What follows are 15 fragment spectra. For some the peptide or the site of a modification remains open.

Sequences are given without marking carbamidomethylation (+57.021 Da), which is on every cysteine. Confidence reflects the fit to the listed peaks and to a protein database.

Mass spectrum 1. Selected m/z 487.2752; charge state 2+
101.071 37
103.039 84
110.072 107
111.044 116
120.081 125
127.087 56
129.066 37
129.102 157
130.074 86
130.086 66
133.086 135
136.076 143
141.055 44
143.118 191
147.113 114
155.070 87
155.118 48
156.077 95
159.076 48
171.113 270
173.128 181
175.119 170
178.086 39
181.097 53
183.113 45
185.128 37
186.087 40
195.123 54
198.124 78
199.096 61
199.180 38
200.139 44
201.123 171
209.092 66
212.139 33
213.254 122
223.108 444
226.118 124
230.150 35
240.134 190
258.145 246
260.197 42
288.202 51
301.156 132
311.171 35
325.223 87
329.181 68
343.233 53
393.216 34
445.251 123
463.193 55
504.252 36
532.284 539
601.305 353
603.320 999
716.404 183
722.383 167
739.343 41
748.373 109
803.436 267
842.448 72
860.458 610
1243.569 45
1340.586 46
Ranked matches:
* IGSLASGNVR | very high, 99%
PTMs: none; Theoretical neutral mass: 972.5352 Da; Error: +0.6 ppm; Share of listed intensity explained: 53%; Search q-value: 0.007
Annotation: y6 (603.320), y9 (860.458), y5 (532.284), b2 (171.113), y8 (803.436), b3 (258.145), a2 (143.118), b3-H2O (240.134), y7 (716.404), int SL-CO (173.128), int SL (201.123), y1 (175.119), y4 (445.251), y9-H2O (842.448), int GSLA (329.181), int AS (159.076), int SL-H2O (183.113), int LA (185.128), a3 (230.150), y8-H2O++ (393.216)

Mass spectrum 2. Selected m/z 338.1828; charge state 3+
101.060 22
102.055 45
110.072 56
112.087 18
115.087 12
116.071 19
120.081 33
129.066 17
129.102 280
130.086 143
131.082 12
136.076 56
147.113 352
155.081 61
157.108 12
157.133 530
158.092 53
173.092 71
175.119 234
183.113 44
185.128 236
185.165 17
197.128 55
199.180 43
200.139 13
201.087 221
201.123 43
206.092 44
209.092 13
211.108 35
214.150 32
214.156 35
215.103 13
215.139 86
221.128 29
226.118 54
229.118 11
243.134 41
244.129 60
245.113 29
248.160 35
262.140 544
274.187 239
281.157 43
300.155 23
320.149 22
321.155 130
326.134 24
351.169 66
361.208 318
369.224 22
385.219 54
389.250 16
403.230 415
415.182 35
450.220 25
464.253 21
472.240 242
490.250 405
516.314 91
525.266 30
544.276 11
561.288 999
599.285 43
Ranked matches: unassigned

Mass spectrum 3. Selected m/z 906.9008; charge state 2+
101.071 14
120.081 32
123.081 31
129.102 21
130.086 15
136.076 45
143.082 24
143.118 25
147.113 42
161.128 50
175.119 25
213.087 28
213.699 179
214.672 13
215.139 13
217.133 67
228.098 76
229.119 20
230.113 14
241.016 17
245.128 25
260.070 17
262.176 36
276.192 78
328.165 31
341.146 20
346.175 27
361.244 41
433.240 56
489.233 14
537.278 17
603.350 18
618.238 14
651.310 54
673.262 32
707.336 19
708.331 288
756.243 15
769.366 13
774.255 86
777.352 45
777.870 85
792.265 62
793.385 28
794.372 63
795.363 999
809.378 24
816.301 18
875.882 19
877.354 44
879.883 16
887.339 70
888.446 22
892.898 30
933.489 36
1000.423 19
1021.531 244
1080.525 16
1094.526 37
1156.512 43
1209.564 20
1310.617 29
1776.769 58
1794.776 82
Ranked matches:
* (pyro)-QM(ox)PFTEM(ox)SEENITIK | high, 90%
PTMs: cyclisation to pyroglutamate on the N-terminus, oxidation on M2 and oxidation on M7; Theoretical neutral mass: 1811.7958 Da; Error: -4.8 ppm; Share of listed intensity explained: 9%; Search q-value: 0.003
Annotation: y13++ (777.870), y1 (147.113), y3 (361.244), y8 (933.489), imm(F) (120.081), y11 (1310.617), y1-H2O (129.102), y10 (1209.564), y9 (1080.525), y1-NH3 (130.086), imm(Q) (101.071)

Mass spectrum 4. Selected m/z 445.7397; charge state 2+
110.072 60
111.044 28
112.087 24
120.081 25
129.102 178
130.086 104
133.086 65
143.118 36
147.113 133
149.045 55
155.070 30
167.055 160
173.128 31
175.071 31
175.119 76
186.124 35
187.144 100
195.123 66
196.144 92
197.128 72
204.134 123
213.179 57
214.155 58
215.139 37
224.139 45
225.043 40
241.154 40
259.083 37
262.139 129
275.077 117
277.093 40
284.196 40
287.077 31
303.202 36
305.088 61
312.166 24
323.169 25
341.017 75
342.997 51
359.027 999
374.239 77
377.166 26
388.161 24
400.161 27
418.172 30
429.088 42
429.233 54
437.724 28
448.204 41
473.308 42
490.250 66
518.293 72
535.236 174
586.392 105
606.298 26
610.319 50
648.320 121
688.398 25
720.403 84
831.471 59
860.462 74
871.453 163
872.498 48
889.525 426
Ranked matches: unassigned

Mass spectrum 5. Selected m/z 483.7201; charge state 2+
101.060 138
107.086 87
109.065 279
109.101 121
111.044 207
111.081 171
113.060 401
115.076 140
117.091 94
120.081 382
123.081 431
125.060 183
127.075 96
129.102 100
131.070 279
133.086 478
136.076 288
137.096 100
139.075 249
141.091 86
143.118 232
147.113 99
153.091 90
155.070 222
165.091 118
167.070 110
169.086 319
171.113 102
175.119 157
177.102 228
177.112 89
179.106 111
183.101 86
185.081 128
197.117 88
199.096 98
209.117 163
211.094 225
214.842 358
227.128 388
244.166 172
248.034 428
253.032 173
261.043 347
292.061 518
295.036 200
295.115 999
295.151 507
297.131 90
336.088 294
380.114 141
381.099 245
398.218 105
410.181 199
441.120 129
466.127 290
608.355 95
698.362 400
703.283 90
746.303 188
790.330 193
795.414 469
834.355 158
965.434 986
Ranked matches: no peptide assigned

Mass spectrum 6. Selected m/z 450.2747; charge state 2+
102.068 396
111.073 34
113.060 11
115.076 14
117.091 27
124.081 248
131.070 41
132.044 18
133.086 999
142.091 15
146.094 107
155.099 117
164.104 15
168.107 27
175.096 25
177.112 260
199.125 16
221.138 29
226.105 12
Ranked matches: not identified

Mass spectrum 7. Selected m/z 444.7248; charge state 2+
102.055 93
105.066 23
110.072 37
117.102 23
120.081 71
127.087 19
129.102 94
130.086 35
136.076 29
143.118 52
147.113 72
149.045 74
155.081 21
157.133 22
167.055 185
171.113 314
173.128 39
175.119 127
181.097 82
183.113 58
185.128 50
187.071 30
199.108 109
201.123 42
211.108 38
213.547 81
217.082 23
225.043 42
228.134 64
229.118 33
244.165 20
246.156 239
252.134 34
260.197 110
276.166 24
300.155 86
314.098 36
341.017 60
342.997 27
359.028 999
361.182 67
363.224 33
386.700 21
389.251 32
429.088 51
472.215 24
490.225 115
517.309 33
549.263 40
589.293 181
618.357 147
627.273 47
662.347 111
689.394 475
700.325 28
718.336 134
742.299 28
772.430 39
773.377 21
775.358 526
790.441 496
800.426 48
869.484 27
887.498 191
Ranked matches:
* LGEVEDAR | very high, 98%
PTMs: none; Theoretical neutral mass: 887.4349 Da; Error: +0.2 ppm; Share of listed intensity explained: 30%; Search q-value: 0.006
Annotation: y7 (775.358), b2 (171.113), y2 (246.156), y5 (589.293), y6 (718.336), y1 (175.119), y4 (490.225), imm(E) (102.055), b3 (300.155), y3 (361.182), a2 (143.118), y6-H2O (700.325), y4-H2O (472.215)

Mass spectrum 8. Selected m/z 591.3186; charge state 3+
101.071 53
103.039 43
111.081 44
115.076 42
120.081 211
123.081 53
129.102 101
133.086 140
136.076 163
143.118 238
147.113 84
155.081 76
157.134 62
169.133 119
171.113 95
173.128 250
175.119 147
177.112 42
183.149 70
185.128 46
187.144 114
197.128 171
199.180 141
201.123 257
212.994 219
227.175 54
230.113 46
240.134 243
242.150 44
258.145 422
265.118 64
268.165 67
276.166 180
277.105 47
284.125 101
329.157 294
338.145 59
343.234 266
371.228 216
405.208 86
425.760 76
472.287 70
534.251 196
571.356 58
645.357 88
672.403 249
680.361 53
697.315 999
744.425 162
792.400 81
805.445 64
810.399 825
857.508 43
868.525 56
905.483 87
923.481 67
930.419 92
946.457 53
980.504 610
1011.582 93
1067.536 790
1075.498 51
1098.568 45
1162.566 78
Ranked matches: unidentified

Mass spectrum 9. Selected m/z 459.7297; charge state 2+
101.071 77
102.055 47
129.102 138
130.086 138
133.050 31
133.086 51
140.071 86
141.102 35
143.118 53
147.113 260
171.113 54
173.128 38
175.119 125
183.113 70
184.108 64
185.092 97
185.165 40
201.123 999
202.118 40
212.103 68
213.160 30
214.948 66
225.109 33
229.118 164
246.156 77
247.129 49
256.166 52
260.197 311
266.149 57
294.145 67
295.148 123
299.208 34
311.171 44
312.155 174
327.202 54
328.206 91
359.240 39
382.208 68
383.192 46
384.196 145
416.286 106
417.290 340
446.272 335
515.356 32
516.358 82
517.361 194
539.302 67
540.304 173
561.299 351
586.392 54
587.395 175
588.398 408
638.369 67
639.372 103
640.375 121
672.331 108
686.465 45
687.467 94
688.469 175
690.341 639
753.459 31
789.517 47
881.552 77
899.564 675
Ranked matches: unassigned

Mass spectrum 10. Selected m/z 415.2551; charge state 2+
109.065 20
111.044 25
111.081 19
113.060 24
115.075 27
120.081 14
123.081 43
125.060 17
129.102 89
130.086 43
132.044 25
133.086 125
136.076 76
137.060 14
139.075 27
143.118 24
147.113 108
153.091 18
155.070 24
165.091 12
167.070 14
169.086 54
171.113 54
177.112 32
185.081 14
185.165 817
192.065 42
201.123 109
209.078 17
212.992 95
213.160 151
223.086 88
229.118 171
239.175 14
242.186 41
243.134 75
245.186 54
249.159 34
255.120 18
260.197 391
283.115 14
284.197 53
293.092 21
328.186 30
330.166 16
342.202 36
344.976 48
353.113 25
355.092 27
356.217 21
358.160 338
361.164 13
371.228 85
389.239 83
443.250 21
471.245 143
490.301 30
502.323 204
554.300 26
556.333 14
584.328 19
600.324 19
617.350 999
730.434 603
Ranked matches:
* VLDLELK | high, 95%
PTMs: none; Theoretical neutral mass: 828.4957 Da; Error: -0.0 ppm; Share of listed intensity explained: 77%; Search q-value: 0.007
Annotation: y5 (617.350), a2 (185.165), y6 (730.434), y2 (260.197), int DLE (358.160), y4 (502.323), int LD (229.118), b2 (213.160), int LDLE (471.245), int LD-CO (201.123), y1 (147.113), y1-H2O (129.102), y3-H2O (371.228), y3 (389.239), int LE (243.134), y1-NH3 (130.086), y2-H2O (242.186), int LDL (342.202), b3 (328.186), int LEL (356.217), y5-NH3 (600.324)

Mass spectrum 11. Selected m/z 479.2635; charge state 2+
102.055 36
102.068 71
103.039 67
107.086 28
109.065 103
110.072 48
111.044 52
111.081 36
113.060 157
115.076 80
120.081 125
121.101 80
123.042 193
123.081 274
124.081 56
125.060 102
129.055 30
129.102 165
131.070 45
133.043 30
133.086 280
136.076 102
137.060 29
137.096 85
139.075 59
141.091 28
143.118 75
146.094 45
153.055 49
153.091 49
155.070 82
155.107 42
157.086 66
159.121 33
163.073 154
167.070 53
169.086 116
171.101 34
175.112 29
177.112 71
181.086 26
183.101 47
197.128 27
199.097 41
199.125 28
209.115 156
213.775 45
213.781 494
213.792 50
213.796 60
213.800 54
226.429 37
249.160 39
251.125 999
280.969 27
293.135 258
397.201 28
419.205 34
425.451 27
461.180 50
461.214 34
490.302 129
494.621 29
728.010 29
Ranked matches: unassigned

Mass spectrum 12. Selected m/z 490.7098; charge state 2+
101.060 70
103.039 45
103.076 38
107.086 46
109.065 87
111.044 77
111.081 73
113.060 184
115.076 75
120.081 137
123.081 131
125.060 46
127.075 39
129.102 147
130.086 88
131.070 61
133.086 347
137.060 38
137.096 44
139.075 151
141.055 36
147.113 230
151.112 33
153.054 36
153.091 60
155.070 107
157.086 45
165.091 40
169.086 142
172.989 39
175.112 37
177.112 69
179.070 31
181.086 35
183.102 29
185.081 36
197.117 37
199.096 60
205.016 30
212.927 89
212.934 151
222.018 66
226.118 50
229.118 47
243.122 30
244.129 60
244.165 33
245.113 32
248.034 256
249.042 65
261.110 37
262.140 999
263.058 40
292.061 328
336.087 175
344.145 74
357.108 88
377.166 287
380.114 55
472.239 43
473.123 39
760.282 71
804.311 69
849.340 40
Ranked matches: none found

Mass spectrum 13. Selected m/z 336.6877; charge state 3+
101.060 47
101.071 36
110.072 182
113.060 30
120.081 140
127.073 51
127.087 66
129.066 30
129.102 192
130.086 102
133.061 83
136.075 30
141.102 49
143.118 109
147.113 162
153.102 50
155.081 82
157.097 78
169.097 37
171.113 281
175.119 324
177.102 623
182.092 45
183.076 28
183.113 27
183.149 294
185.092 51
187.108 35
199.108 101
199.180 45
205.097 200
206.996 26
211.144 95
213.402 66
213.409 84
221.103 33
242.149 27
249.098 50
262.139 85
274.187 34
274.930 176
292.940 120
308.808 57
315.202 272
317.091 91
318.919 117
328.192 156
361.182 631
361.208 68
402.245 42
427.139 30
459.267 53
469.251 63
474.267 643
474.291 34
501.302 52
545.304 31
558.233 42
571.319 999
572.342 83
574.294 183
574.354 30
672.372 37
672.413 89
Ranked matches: no peptide assigned

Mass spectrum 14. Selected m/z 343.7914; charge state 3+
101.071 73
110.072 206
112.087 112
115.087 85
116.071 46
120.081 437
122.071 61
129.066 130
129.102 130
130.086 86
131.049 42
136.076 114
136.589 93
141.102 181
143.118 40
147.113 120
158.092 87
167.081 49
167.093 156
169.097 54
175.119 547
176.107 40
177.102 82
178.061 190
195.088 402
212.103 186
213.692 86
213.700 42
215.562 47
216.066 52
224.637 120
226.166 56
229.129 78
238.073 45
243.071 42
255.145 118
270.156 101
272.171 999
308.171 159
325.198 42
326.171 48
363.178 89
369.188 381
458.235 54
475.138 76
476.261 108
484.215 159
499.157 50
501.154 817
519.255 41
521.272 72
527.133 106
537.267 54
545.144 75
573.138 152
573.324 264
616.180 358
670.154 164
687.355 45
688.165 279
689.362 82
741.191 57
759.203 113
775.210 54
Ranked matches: no peptide assigned

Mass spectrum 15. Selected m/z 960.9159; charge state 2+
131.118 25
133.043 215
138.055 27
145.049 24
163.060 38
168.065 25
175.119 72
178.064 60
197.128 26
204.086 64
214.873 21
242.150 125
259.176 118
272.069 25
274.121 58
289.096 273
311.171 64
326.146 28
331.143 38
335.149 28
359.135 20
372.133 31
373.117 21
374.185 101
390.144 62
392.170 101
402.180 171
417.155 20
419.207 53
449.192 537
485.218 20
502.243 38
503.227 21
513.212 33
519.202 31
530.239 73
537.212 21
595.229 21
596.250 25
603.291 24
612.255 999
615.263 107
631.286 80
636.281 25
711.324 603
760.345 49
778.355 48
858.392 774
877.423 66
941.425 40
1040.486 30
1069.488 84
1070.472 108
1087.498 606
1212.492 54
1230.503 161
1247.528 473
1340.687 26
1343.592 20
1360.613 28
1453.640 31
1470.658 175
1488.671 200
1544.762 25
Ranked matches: no peptide assigned

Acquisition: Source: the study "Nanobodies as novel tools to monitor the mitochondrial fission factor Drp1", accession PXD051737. Sample from Homo sapiens. Proteolytic enzyme: trypsin. The measurements were made on Q Exactive HF. Multiply charged fragments may be listed at their singly charged m/z, since the data were charge-deconvoluted.